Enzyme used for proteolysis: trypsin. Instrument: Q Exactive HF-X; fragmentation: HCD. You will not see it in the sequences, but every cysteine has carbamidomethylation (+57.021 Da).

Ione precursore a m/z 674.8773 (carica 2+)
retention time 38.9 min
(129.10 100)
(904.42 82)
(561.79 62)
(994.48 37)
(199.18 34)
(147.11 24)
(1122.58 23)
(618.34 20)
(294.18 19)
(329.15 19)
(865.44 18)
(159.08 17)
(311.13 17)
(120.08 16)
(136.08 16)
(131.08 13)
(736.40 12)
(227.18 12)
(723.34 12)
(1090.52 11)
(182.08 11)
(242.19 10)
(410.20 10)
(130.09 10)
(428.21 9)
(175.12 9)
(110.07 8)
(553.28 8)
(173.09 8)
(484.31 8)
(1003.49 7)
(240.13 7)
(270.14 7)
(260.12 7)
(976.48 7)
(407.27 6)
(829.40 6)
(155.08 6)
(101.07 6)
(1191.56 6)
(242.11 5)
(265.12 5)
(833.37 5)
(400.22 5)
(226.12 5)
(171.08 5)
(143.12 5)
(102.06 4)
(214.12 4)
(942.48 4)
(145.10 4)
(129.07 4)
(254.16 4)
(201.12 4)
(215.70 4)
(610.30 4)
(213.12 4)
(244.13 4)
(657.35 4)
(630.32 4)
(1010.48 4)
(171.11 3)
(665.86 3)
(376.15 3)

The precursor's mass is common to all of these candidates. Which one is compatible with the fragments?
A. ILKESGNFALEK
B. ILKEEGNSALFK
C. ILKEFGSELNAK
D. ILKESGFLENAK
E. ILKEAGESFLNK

ILKEEGNSALFK, labeled B. Matched fragment ions of the b and y series: 8 for A, 11 for B, 8 for C, 8 for D and 8 for E.

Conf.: secure
Fragment assignments: y1 (147.11); y2 (294.18); y3 (407.27); y7 (736.40); y8 (865.44); y9 (994.48); y10 (1122.58); y10++ (561.79); y11++ (618.34); b2 (227.18); b4 (484.31); y1-H2O (129.10); y1-NH3 (130.09); y9-H2O (976.48); y10-NH3++ (553.28); a2 (199.18); Imm-E (102.06); Imm-F (120.08)